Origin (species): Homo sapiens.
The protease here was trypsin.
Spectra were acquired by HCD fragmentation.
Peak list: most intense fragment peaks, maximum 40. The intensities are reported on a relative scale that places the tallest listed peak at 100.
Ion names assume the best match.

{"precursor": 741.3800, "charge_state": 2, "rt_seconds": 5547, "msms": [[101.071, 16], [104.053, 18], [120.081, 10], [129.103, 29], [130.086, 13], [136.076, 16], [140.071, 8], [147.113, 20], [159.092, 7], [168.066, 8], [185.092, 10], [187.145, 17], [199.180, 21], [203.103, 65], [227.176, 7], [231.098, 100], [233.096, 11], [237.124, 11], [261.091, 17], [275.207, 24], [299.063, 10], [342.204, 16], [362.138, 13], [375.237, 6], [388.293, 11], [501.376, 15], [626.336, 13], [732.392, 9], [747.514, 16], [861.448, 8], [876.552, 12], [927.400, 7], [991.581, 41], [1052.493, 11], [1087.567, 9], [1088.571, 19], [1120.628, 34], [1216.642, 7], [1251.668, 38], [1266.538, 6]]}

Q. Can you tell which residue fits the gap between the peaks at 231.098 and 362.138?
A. Peak-to-peak difference 131.040; matches methionine (M), residue mass 131.040.

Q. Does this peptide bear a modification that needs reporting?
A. Yes. To report: deamidation on N5.

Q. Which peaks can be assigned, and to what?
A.
- y1, 147.113
- y2, 275.207
- y3, 388.293
- y4, 501.376
- y6, 747.514
- y7, 876.552
- y8, 991.581
- y9, 1120.628
- y10, 1251.668
- y10++, 626.336
- b2, 231.098
- b3, 362.138
- y1-H2O, 129.103
- y1-NH3, 130.086
- a2, 203.103
- int. LI-CO, 199.180
- int. LI, 227.176
- int. EM-CO, 233.096
- int. EM, 261.091
- imm(M), 104.053
- imm(F), 120.081

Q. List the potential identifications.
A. TEMEN(+0.98)EFVLIKK
Estimated probability: 0.99

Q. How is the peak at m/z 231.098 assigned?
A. What appears at m/z 231.098 is b2, namely the first 2 residues (TE), charge 1+.

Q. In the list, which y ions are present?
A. y1, y2, y3, y4, y6, y7, y8, y9 and y10.

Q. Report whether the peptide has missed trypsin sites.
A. It contains 1, located after K11.

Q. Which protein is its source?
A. Keratin, type II cytoskeletal 8 (KRT8, P05787), residues 187 to 198.